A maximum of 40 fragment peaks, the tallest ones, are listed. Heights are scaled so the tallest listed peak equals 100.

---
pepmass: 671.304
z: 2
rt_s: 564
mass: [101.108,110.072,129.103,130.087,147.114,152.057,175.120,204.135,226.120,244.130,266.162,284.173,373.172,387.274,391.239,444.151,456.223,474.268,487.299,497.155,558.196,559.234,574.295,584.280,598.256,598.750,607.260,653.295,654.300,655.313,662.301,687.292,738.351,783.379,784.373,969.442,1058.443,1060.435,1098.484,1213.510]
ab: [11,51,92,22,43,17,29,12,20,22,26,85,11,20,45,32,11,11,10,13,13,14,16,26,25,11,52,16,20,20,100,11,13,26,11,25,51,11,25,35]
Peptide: KDEGEGAAGAGDHK [almost certain]
Mods: none
Formula: C53H84N18O23
Theoretical neutral mass: 1340.5957 Da
Protein's organism: Homo sapiens
Fragment annotation: a1 101.11; immonium H 110.07; y1-H2O 129.10; y1-NH3 130.09; y1 147.11; b2-H2O 226.12; b2 244.13; y2-H2O 266.16; y2 284.17; b3 373.17; y4 456.22; b5 559.23; y6 584.28; b13(2+) 598.26; y13-NH3(2+) 598.75; y13(2+) 607.26; y7 655.31; precursor-H2O(2+) 662.30; b7 687.29; y9 783.38; y11 969.44; b12 1058.44; y12 1098.48; y13 1213.51

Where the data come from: Source species: Homo sapiens. Sample conditions: material: cells; extract: HLA class I bound peptides (immunoprecipitation); fraction: SCX fraction 1. Fragmentation: HCD.